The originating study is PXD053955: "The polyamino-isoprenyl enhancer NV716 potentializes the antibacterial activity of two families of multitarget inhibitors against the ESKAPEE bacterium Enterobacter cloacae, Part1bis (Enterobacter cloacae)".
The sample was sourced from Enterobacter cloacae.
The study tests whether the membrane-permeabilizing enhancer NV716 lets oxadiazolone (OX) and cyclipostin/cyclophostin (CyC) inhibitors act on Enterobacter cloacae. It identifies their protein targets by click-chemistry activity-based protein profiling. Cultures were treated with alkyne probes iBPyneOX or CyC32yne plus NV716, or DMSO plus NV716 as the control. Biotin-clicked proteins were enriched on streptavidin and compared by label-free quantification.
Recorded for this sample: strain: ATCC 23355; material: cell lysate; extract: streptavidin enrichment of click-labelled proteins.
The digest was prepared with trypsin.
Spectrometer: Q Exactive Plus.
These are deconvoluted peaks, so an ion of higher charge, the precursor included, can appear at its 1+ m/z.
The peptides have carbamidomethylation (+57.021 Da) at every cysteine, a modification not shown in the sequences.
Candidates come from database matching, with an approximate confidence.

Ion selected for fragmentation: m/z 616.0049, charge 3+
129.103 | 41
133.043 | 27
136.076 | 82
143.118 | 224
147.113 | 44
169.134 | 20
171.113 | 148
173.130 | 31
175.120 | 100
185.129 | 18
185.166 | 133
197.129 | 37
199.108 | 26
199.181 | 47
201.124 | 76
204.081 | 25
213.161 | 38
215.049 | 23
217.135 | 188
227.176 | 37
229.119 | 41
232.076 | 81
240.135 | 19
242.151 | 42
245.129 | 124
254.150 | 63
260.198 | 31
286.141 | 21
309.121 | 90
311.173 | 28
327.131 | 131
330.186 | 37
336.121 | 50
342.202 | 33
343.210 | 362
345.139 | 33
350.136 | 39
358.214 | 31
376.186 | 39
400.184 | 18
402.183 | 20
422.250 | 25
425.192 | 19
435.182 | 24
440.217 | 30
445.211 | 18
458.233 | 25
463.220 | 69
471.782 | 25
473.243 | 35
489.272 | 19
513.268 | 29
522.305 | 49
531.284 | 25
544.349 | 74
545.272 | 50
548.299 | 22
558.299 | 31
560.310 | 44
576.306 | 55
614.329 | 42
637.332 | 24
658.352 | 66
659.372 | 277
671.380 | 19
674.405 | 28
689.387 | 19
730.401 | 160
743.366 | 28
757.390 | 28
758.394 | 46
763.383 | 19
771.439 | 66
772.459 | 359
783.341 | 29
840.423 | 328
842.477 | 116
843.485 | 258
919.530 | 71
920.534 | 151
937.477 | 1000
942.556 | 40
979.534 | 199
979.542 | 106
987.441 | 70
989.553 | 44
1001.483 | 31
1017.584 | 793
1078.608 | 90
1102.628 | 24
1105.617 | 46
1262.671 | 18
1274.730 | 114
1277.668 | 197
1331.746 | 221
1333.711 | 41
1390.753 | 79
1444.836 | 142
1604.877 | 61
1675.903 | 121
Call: AVACLGPVVHALLSDPAR (prob. 99%)
Mods: only the fixed ones | Backbone bonds with an ion: 14 of 17 | Observed mass: 1844.993 Da | Residues the ladder does not order: A1-V2, P7-V8, P16-A17
Identified fragments: 133.043 (imm(C(cam))), 143.118 (a2), 171.113 (b2), 175.120 (y1), 242.151 (b3), 254.150 (GPV internal), 343.210 (y3), 402.183 (b4), 458.233 (y4), 545.272 (y5), 658.352 (y6), 771.439 (y7), 842.477 (y8), 979.534 (y9), 1078.608 (y10), 1274.730 (y12), 1331.746 (y13), 1444.836 (y14), 1604.877 (y15), 1675.903 (y16)